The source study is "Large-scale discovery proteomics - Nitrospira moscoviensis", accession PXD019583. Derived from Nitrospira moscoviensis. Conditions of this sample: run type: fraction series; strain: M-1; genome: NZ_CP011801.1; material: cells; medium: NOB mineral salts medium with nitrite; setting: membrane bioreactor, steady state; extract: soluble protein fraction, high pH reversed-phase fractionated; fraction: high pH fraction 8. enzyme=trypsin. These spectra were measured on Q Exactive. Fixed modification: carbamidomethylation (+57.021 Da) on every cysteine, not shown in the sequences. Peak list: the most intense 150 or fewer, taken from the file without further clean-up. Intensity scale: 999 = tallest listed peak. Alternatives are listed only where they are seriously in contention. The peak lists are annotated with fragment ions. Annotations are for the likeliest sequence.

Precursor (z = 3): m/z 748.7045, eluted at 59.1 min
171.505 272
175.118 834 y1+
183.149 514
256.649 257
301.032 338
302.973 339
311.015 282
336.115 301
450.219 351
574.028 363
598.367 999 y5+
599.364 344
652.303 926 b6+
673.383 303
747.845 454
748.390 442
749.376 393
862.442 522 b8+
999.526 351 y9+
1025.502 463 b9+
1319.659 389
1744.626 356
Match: ETQHGVPLYYGDATNPNVLR - 90%
Elemental formula: C99H150N28O32
Monoisotopic mass: 2243.0971 Da
Precursor mass error: -2.4 ppm
Bonds covered: 6 of 19
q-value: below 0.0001
Source protein: Putative Glutathione-regulated potassium-efflux system (NITMOv2_4520, A0A0K2GJ47)
Location: 453-472
Organism: Nitrospira moscoviensis